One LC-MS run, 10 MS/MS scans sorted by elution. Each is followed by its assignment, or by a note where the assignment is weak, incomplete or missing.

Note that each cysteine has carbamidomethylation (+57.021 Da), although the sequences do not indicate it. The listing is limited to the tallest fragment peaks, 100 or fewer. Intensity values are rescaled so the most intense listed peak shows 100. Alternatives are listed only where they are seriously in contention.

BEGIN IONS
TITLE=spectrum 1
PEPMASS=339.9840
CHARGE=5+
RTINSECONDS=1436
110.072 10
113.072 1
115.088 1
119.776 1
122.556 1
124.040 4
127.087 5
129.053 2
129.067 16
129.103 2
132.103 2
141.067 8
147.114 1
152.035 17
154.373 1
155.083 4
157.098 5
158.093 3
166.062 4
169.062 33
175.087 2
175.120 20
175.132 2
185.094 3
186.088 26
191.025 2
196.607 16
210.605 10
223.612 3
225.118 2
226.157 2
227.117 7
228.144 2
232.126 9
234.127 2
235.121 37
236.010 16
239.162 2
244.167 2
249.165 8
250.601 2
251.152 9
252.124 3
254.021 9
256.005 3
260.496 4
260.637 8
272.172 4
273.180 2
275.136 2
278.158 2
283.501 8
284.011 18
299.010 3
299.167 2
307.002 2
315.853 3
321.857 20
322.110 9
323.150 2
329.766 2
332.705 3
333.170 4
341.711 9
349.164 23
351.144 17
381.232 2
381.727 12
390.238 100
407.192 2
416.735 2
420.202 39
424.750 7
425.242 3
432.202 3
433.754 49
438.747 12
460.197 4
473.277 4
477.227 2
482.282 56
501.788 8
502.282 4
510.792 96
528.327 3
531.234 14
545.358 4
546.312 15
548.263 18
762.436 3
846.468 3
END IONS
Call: GQPHNAAGPSPHTLRR (confidence 99%)
Modifications: none
Explained intensity: 71%
Assignments: y6(2+) = 390.24, y9(2+) = 510.79, y8(2+) = 482.28, y7(2+) = 433.75, b4 = 420.20, int. PH = 235.12, b2-NH3 = 169.06, b2 = 186.09, int. PHN = 349.16, y8(3+) = 321.86, y1 = 175.12, int. PHNAAG = 548.26, int. AG = 129.07, y10(2+) = 546.31, y6-NH3(2+) = 381.73, immonium H = 110.07, b4(2+) = 210.61, y5(2+) = 341.71, y9-H2O(2+) = 501.79, y7-H2O(2+) = 424.75, int. PS-CO = 157.10, int. GP-CO = 127.09, int. GP = 155.08, y4 = 545.36, y8-H2O(2+) = 473.28, y9-NH3(2+) = 502.28, y6(3+) = 260.50, y6-NH3 = 762.44, y4-NH3 = 528.33, y5-H2O(2+) = 332.71, int. PS = 185.09, a2 = 158.09, y7-NH3(2+) = 425.24, int. QPHN = 477.23, b9-NH3(2+) = 407.19, y4(2+) = 273.18, int. HNA = 323.15, y6-H2O(2+) = 381.23, y5(3+) = 228.14

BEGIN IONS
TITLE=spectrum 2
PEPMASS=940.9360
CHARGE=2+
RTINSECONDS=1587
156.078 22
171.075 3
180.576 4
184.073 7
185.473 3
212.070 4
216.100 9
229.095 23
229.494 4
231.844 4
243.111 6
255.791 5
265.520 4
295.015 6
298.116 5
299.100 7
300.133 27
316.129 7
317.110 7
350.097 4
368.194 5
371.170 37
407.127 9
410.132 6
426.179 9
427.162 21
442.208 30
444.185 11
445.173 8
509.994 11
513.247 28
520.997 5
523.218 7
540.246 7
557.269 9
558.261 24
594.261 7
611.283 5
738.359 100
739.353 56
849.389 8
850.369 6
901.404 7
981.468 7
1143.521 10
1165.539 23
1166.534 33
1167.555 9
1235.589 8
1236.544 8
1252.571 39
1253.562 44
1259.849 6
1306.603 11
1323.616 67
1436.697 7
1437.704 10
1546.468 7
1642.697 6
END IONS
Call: NNSQ(+0.98)IASGQNQPQAAAGSH (confidence 90%) or NNSQIASGQ(+0.98)NQPQAAAGSH (confidence 5%)
Modifications: deamidation on Q4
Explained intensity: 66%
Assignments (top candidate): y8 = 738.36, y14 = 1323.62, y13 = 1252.57, y4 = 371.17, y12 isotope = 1166.53, y5 = 442.21, y6 = 513.25, y3 = 300.13, b5 = 558.26, y12 = 1165.54, b2 = 229.10, y1 = 156.08, b4-H2O = 427.16, y15 isotope = 1437.70, b11 = 1143.52, int. ASG = 216.10, b4 = 445.17, y9-NH3 = 849.39, b5-H2O = 540.25, b3 = 316.13, y15 = 1436.70, b3-NH3 = 299.10, b9 = 901.40, y2 = 243.11, b3-H2O = 298.12, b6-H2O = 611.28, int. PQAA = 368.19, b2-NH3 = 212.07

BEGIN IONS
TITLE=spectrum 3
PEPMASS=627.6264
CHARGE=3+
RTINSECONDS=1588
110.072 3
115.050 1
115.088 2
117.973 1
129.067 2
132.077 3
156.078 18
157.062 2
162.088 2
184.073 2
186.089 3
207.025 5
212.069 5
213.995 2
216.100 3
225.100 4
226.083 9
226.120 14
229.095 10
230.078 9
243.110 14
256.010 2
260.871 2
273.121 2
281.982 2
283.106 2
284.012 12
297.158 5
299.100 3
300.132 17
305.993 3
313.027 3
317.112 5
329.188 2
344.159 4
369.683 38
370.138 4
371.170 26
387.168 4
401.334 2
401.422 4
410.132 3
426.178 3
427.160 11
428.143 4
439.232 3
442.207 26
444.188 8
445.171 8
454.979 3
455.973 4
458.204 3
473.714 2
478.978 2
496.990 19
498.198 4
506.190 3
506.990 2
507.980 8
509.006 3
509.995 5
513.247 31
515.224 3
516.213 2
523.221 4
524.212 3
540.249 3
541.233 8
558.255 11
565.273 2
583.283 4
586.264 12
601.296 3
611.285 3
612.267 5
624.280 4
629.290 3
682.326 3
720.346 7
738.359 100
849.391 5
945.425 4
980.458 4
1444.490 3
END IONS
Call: NN(+0.98)SQIASGQNQPQAAAGSH (confidence 65%) or N(+0.98)NSQIASGQNQPQAAAGSH (confidence 30%) or NNSQ(+0.98)IASGQNQPQAAAGSH (confidence 5%)
Assignments (top candidate): y8 = 738.36, y8(2+) = 369.68, y6 = 513.25, y5 = 442.21, y4 = 371.17, y1 = 156.08, y3 = 300.13, int. QP = 226.12, y2 = 243.11, b4-H2O = 427.16, b5 = 558.26, b2 = 230.08, b5-NH3 = 541.23, b4 = 445.17, y8-H2O = 720.35, b3 = 317.11, b2-H2O = 212.07, int. PQA = 297.16, y9-NH3 = 849.39, b6-NH3 = 612.27, y7-NH3 = 624.28, b4-NH3 = 428.14, y2-H2O = 225.10, y10 = 980.46, int. SGQN = 387.17, int. ASGQ = 344.16, b5-H2O = 540.25, a6 = 601.30, immonium H = 110.07, b3-H2O = 299.10, b6 = 629.29, int. SQ = 216.10, y4(2+) = 186.09, int. PQAAA = 439.23, b6-H2O = 611.29, int. SGQ = 273.12, int. AG = 129.07

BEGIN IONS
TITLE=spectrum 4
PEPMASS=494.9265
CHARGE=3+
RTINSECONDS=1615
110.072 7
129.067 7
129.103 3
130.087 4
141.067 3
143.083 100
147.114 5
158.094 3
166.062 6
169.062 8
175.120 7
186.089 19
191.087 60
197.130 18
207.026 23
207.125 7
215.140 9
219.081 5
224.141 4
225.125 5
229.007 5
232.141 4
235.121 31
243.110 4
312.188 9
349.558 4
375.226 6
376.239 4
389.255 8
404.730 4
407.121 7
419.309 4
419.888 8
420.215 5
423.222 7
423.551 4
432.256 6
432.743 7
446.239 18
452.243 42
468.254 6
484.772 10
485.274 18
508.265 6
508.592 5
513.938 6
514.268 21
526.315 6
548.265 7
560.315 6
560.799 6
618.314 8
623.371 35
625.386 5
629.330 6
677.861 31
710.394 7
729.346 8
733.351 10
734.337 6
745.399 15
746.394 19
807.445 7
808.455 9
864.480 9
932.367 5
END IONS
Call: QPHNAAGPSPHTLR (confidence 99%)
Modifications: none
Explained intensity: 28%
Assignments: y13(3+) = 452.24, y5 = 623.37, y13(2+) = 677.86, y5(2+) = 312.19, y8 = 864.48, y3 = 389.26, y12(3+) = 419.89, y7 = 807.45, immonium H = 110.07, y8(2+) = 432.74, y1 = 175.12, b5 = 548.27, y6 = 710.39, y12(2+) = 629.33, y11(2+) = 560.80, y9(2+) = 468.25, y4 = 526.32, y1-NH3 = 158.09

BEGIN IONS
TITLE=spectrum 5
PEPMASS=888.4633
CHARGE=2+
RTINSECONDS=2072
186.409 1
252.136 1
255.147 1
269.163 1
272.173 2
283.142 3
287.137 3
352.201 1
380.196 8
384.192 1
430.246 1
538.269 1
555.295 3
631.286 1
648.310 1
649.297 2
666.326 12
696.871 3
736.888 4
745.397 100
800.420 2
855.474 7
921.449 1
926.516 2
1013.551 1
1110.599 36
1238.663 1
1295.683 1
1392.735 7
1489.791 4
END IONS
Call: TGQPPGQPSAPSQLSAPR (confidence 99%)
Modifications: none
Explained intensity: 96%
Assignments: y15(2+) = 745.40, y11 = 1110.60, b7 = 666.33, int. GQPP = 380.20, y14 = 1392.74, y8 = 855.47, y15-NH3(2+) = 736.89, y15 = 1489.79, b3 = 287.14, y14(2+) = 696.87, int. GQP = 283.14, y16-H2O(2+) = 800.42, y2 = 272.17, y9 = 926.52, b7-NH3 = 649.30, b10 = 921.45, y4 = 430.25, b4 = 384.19, b7-H2O = 648.31, y12 = 1238.66, y10 = 1013.55, b6 = 538.27, y13 = 1295.68, int. PPG = 252.14, y2-NH3 = 255.15

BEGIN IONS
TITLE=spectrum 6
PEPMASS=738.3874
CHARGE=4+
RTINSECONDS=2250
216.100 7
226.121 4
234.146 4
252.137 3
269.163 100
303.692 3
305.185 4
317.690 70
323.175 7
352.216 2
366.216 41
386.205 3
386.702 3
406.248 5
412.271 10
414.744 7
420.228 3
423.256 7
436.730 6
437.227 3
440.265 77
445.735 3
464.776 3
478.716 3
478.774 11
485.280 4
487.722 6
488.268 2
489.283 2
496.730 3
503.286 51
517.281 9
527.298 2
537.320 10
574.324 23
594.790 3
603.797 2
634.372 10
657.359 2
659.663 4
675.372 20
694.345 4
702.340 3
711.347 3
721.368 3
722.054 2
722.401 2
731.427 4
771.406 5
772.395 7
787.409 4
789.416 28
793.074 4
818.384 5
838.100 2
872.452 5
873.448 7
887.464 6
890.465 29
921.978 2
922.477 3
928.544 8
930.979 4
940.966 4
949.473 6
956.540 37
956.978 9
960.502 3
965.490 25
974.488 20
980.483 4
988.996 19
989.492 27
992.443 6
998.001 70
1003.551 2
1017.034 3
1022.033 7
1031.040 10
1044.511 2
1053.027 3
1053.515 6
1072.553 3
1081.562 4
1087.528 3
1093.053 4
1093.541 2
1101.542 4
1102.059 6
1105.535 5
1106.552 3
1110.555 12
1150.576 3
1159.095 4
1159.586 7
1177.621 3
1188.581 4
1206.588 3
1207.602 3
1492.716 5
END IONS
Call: RPSVPPPPQPPGVHSAGDSSLTNTAPTASK (confidence 99%)
Modifications: none
Explained intensity: 86%
Assignments: b5(2+) = 269.16, b4 = 440.27, b6(2+) = 317.69, y21(2+) = 998.00, y5 = 503.29, b7(2+) = 366.22, b9 = 956.54, y9 = 890.47, y8 = 789.42, y21-NH3(2+) = 989.49, b20-H2O(2+) = 965.49, y6 = 574.32, b20(2+) = 974.49, y7 = 675.37, y21-H2O(2+) = 989.00, y23(2+) = 1110.56, b9(2+) = 478.77, b5 = 537.32, b6 = 634.37, b21(2+) = 1031.04, a4 = 412.27, int. PPPPQ = 517.28, a9 = 928.54, y8-NH3 = 772.40, b8(2+) = 414.74, int. PPQ = 323.18, b21-H2O(2+) = 1022.03, int. TN = 216.10, y9-H2O(2+) = 436.73, y22-NH3(2+) = 1053.52, b18(2+) = 887.46, y20(2+) = 949.47, y9-H2O = 872.45, y8-H2O = 771.41, b22(2+) = 1081.56, y2 = 234.15, b7 = 731.43, y5-H2O = 485.28, y23-H2O(2+) = 1101.54, b19(2+) = 930.98, int. PQ = 226.12, y20-NH3(2+) = 940.97, y3 = 305.19, b24(3+) = 793.07, y8-H2O(2+) = 386.21, y9-NH3(2+) = 437.23, y24-NH3(2+) = 1150.58, int. PPPQ = 420.23, y25(2+) = 1207.60, b19-H2O(2+) isotope = 922.48, y12 = 1177.62, y9(2+) = 445.74, y8-NH3(2+) = 386.70, y15-NH3(2+) = 702.34, int. PPG = 252.14, y22-H2O(2+) = 1053.03, int. PPGVH = 488.27, y10 = 1003.55, b19-H2O(2+) = 921.98, b14(2+) = 722.40, b10(2+) = 527.30, y7-H2O = 657.36

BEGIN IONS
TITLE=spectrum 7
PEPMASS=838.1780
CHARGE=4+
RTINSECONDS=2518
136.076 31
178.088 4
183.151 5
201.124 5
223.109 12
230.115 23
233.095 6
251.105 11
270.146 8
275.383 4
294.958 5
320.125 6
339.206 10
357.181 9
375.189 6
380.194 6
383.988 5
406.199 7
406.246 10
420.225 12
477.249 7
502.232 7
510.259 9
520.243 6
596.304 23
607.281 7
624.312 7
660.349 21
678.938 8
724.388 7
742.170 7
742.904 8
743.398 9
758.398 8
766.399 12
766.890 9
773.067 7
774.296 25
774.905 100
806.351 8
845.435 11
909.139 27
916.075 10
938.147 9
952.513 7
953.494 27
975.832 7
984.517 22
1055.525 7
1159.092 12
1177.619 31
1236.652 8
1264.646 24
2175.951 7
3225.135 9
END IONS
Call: YSSSLSPIQAPNHPPPQPPTQATPLM(+15.99)HTKPN (confidence 90%)
Modifications: oxidation on M26
Explained intensity: 58%
Assignments: y14(2+) = 774.91, immonium Y = 136.08, y8 = 953.49, y25(3+) = 909.14, y2 = 230.12, int. PPTQAT = 596.30, y18(2+) = 984.52, int. PPPQ = 420.23, a2 = 223.11, y14-NH3(2+) = 766.40, b2 = 251.11, int. PIQ = 339.21, y26(3+) = 938.15, y14-CH4SO(2+) = 742.90, int. ATP = 270.15, y18-CH4SO(2+) = 952.51, b6-H2O = 607.28, y17(3+) = 624.31, y8(2+) = 477.25, y27(3+) = 975.83, int. PLM(+15.99)HTK = 724.39, b5-H2O = 520.24, int. SSSL = 375.19, b2-H2O = 233.10, b3-H2O = 320.13, int. SL = 201.12

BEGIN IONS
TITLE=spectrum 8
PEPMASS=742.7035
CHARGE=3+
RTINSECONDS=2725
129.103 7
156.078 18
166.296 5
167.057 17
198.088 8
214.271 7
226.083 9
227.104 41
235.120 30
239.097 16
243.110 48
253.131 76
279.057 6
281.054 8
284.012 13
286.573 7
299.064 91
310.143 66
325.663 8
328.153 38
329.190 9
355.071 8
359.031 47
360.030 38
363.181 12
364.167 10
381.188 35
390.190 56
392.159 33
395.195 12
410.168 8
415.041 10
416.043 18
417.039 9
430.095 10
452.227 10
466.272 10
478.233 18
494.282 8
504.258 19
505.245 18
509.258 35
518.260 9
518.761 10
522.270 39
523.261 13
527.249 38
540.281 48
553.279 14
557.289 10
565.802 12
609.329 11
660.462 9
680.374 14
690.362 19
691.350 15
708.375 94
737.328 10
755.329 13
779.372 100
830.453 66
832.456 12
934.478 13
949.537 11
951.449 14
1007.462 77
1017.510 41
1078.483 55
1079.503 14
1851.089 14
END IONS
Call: QNPSLPAPQ(+0.98)TLAGGNPETAQPH (confidence 99%)
Modifications: deamidation on Q9
Explained intensity: 58%
Assignments: y7 = 779.37, b7 = 708.38, y10 = 1007.46, y2 = 253.13, int. PQ(+0.98)T-H2O = 310.14, y7(2+) = 390.19, b5 = 540.28, b2 = 243.11, int. PQ(+0.98) = 227.10, b10-H2O = 1017.51, b5-H2O = 522.27, int. PETAQ = 527.25, int. PQ(+0.98)T = 328.15, y3 = 381.19, y2-H2O = 235.12, b7-H2O = 690.36, y1 = 156.08, b7-NH3 = 691.35, a7 = 680.37, y5 = 553.28, b5-NH3 = 523.26, b9 = 934.48, y3-H2O = 363.18, int. PAPQ(+0.98) = 395.20, int. PAPQ(+0.98)TL = 609.33, int. PSLPA = 466.27, y3-NH3 = 364.17, y4 = 452.23, b2-NH3 = 226.08, b4-NH3 = 410.17

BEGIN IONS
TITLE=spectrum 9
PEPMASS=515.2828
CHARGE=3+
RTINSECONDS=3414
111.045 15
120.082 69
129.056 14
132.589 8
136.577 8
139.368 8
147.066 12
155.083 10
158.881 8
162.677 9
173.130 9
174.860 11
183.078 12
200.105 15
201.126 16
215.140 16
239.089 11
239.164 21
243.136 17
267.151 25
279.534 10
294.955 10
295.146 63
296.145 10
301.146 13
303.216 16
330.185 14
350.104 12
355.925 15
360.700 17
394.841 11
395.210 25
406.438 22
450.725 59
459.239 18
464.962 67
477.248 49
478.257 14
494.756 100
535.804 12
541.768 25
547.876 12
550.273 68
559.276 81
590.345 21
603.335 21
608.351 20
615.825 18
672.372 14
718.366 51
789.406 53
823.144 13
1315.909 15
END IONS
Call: VTLLEAQADYHRK (confidence 99%)
Modifications: none
Explained intensity: 46%
Assignments: y8(2+) = 494.76, y9(2+) = 559.28, y9-H2O(2+) = 550.27, y7-NH3(2+) = 450.73, y6 = 789.41, y5 = 718.37, y6(2+) = 395.21, y4 = 603.34, y7(2+) = 459.24, y10(2+) = 615.83, int. LE = 243.14, b2 = 201.13, int. TL = 215.14, y2 = 303.22, int. AQ = 200.11, y11(2+) = 672.37, a2 = 173.13

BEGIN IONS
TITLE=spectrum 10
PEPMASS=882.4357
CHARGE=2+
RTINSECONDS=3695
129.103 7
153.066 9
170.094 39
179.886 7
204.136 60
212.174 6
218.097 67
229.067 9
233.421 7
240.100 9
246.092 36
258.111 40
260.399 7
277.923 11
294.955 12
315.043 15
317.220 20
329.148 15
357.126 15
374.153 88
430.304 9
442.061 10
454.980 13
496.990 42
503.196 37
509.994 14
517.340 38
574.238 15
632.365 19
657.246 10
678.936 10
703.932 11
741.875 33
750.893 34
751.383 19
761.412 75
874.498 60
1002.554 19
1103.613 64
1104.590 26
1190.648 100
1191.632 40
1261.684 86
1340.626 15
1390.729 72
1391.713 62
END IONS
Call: NMQEASTQLEDSLLGK (confidence 99%)
Modifications: none
Explained intensity: 72%
Assignments: y11 = 1190.65, b3 = 374.15, y12 = 1261.68, y7 = 761.41, y13 = 1390.73, a2 = 218.10, y10 = 1103.61, y2 = 204.14, y8 = 874.50, int. QE = 258.11, y5 = 517.34, b4 = 503.20, b2 = 246.09, y14-H2O(2+) = 750.89, y3 = 317.22, y6 = 632.37, y9 = 1002.55, y14-NH3(2+) = 751.38, int. QEA = 329.15, b5 = 574.24, b3-NH3 = 357.13, b2-NH3 = 229.07, y4 = 430.30, int. QE-H2O = 240.10, y1-H2O = 129.10

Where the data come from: The sample material stems from Homo sapiens. Frag. method: HCD.